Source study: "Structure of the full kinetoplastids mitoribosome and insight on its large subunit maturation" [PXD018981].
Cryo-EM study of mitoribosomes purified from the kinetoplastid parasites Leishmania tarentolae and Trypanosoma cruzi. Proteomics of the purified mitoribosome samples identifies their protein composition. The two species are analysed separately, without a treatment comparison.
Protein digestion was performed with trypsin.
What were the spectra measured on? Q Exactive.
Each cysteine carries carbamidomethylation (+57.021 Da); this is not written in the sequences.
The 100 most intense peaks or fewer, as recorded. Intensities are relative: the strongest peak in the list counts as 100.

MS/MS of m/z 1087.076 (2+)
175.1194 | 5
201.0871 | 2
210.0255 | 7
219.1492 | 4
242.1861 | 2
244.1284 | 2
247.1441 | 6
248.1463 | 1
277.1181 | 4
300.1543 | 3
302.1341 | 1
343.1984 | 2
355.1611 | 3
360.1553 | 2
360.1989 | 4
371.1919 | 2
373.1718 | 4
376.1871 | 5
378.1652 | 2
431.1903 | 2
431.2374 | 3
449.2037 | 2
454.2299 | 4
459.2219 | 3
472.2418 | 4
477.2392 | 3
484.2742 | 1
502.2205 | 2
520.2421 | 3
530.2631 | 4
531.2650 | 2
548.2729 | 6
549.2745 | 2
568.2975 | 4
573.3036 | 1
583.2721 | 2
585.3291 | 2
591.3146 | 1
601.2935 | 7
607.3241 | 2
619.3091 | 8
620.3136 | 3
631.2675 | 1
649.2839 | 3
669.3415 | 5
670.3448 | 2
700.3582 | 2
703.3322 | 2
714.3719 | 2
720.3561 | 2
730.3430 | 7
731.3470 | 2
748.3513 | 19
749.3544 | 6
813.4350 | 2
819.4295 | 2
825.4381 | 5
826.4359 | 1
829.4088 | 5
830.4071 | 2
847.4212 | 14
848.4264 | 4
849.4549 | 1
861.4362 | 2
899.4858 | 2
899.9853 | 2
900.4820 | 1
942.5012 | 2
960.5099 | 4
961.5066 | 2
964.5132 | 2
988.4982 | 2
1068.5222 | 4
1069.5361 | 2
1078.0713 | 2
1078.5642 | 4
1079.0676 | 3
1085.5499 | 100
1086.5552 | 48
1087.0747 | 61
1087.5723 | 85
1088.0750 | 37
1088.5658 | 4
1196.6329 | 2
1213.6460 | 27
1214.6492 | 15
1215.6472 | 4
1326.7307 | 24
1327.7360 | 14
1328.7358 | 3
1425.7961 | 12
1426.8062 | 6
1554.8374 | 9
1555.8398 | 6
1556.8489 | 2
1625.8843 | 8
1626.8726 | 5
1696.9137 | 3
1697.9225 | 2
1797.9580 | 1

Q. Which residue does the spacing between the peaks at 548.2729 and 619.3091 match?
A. The interval measures 71.0362 and matches alanine (A), residue mass 71.0371.

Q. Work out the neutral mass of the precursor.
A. 2172.137 Da [(m/z − 1.00728) × 2].

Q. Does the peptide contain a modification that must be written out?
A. No.

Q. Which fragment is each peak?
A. 175.1194 = y(1) +R; 360.1989 = y(3) +GQ; 431.2374 = y(4) +A; 568.2975 = y(5) +H; 669.3415 = y(6) +T; 825.4381 = y(8) +GV; 988.4982 = y(9) +Y; 1213.6460 = y(11) +KP; 607.3241 = y(11)^2; 1326.7307 = y(12) +L; 1425.7961 = y(13) +V; 1554.8374 = y(14) +E; 1625.8843 = y(15) +A; 813.4350 = y(15)^2; 1696.9137 = y(16) +A; 1797.9580 = y(17) +T; 899.4858 = y(17)^2; 247.1441 = b(2) +VF; 376.1871 = b(3) +E; 477.2392 = b(4) +T; 548.2729 = b(5) +A; 619.3091 = b(6) +A; 748.3513 = b(7) +E; 847.4212 = b(8) +V; 960.5099 = b(9) +L; 1068.5222 = y(10)-NH3; 459.2219 = b(4)-H2O; 530.2631 = b(5)-H2O; 601.2935 = b(6)-H2O; 730.3430 = b(7)-H2O; 829.4088 = b(8)-H2O; 942.5012 = b(9)-H2O; 219.1492 = a(2); 591.3146 = a(6); 720.3561 = a(7); 819.4295 = a(8); 1078.0713 = p-H2O^2; 1078.5642 = p-NH3^2; 1087.0747 = p^2; 201.0871 = int. AE; 242.1861 = int. LK; 244.1284 = int. TAA; 277.1181 = int. FE; 300.1543 = int. AEV; 302.1341 = int. ETA; 360.1553 = int. FET-H2O; 371.1919 = int. AAEV; 373.1718 = int. ETAA; 378.1652 = int. FET; 449.2037 = int. FETA; 248.1463 = b(2) M+1; 531.2650 = b(5)-H2O M+1; 549.2745 = b(5) M+1; 620.3136 = b(6) M+1; 670.3448 = y(6) M+1; 731.3470 = b(7)-H2O M+1; 749.3544 = b(7) M+1; 826.4359 = y(8) M+1; 830.4071 = b(8)-H2O M+1; 848.4264 = b(8) M+1; 899.9853 = y(17)^2 M+1; 900.4820 = y(17)^2 M+2; 961.5066 = b(9) M+1; 1079.0676 = p-NH3^2 M+1; 1087.5723 = p^2 M+1; 1088.0750 = p^2 M+2; 1214.6492 = y(11) M+1; 1215.6472 = y(11) M+2; 1327.7360 = y(12) M+1; 1328.7358 = y(12) M+2; 1426.8062 = y(13) M+1; 1555.8398 = y(14) M+1; 1556.8489 = y(14) M+2; 1697.9225 = y(16) M+1

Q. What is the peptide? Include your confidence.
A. VFETAAEVLKPYGVTHAGQR
Certainty: almost certain

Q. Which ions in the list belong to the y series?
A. y1, y3, y4, y5, y6, y8, y9, y11, y12, y13, y14, y15, y16 and y17.

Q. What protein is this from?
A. Uncharacterized protein (LtaPh_1612200, A0A640KCQ4, Leishmania tarentolae), residues 597 to 616.

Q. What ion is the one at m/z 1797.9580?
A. m/z 1797.9580: y(17), the last 17 residues (TAAEVLKPYGVTHAGQR), charge 1+.

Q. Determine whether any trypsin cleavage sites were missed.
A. None were missed.